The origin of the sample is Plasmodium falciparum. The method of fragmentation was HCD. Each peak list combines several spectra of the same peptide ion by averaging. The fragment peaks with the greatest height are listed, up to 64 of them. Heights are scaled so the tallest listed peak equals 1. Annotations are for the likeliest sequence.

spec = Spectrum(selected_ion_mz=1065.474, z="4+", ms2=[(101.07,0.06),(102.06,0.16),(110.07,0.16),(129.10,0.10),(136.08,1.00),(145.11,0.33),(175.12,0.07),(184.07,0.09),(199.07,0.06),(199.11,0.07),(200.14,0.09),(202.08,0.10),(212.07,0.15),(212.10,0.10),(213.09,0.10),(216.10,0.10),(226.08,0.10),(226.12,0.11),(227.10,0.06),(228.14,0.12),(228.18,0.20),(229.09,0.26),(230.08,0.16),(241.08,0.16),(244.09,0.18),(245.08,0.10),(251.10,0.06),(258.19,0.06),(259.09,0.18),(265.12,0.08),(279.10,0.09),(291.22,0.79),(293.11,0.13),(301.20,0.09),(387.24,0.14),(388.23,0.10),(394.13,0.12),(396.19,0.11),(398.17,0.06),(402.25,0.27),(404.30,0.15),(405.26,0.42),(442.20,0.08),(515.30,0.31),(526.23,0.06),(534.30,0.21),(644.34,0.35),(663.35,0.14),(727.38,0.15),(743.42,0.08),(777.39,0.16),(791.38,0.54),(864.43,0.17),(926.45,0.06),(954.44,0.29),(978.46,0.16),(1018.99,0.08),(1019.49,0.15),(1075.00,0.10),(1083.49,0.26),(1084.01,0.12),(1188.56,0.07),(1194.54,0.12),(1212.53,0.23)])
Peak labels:
291.22	y1 +K[iTRAQ4plex]
405.26	y2 +N
534.30	y3 +E
663.35	y4 +E
777.39	y5 +N
864.43	y6 +S
978.46	y7 +N
1194.54	y9 +TD
1018.99	y15^2
387.24	b2 +[iTRAQ4plex]-EL
515.30	b3 +Q
644.34	b4 +E
791.38	b5 +M[Oxidation]
954.44	b6 +Y
1083.49	b7 +E
1212.53	b8 +E
388.23	y2-NH3
1075.00	y16-NH3^2
1188.56	y18-NH3^2
727.38	b5-CH4SO
1019.49	b7-CH4SO
926.45	a6
184.07	internal NS-H2O
199.11	internal PT
200.14	internal NI-CO
202.08	internal NS
216.10	internal QD-CO
228.14	internal NI
229.09	internal NN
230.08	internal DN
241.08	internal EE-H2O
244.09	internal QD
245.08	internal DE
251.10	internal YD-CO
259.09	internal EE
265.12	internal YE-CO
279.10	internal YD
293.11	internal YE
394.13	internal YDD
402.25	internal EK[iTRAQ4plex]
442.20	internal PTQD
101.07	Q immonium
102.06	E immonium
136.08	Y immonium
145.11	intact tag
Ranked matches:
  [iTRAQ4plex]-ELQEM[Oxidation]YEEYDDFNNIEK[iTRAQ4plex]PTQDETDNSNEENK[iTRAQ4plex], 0.99
Mods: an iTRAQ 4-plex tag on the N-terminus, oxidation on M5, an iTRAQ 4-plex tag on K17 and an iTRAQ 4-plex tag on K31
Elemental formula: C170[13C]9H268N43[15N]3O72S
Calculated monoisotopic mass: 4257.8657 Da